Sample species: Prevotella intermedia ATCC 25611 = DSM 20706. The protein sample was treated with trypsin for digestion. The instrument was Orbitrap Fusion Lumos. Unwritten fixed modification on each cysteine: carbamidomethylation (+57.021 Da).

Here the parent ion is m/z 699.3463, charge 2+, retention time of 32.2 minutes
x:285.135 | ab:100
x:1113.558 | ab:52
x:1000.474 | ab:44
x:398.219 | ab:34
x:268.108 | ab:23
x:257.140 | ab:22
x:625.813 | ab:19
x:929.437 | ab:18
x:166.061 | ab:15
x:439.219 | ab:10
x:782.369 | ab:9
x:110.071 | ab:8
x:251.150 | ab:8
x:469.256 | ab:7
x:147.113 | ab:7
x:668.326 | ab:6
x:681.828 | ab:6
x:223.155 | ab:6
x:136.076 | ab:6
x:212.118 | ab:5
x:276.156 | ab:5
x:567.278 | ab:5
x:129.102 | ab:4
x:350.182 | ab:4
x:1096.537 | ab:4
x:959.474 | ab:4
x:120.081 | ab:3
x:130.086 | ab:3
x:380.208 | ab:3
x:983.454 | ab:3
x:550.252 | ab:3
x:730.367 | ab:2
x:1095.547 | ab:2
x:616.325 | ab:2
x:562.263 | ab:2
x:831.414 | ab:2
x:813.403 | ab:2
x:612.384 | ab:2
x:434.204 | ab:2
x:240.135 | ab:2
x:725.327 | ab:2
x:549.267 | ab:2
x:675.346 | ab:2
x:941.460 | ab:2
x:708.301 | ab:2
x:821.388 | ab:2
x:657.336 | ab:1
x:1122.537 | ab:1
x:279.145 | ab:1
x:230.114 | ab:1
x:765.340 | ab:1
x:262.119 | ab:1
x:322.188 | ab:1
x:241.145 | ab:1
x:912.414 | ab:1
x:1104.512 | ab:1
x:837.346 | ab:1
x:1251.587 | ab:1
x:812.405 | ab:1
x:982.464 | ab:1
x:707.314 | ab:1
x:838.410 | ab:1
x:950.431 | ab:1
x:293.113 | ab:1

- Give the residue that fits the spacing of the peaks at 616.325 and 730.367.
  A residue mass of 114.043, that of asparagine (N), matches the observed gap of 114.042.

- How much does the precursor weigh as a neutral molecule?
  Using (m/z − 1.00728) × 2, the mass is 1396.678 Da.

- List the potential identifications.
  FHLAFNTQYEK
Reliability: secure

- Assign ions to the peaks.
  y1 (147.113), y2 (276.156), y3 (439.219), y4 (567.278), y5 (668.326), y6 (782.369), y7 (929.437), y8 (1000.474), y9 (1113.558), y10++ (625.813), b2 (285.135), b3 (398.219), b4 (469.256), b5 (616.325), b6 (730.367), b7 (831.414), b8 (959.474), b9 (1122.537), b10 (1251.587), y1-H2O (129.102), y1-NH3 (130.086), y4-H2O (549.267), y4-NH3 (550.252), y6-NH3 (765.340), y7-NH3 (912.414), y8-H2O (982.464), y8-NH3 (983.454), y9-H2O (1095.547), y9-NH3 (1096.537), b3-H2O (380.208), b7-H2O (813.403), b8-H2O (941.460), a2 (257.140), internal-HL-CO (223.155), internal-TQ (230.114), internal-HL (251.150), internal-FN (262.119), internal-YE (293.113), internal-HLA (322.188), internal-AFNT (434.204), imm. H (110.071), imm. F (120.081), imm. Y (136.076)

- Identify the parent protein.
  Hydrophobe/amphiphile efflux-1 family RND transporter (CTM46_04675, A0A2D3LJT1), residues 513 to 523; number of other genes with the same peptide: 10.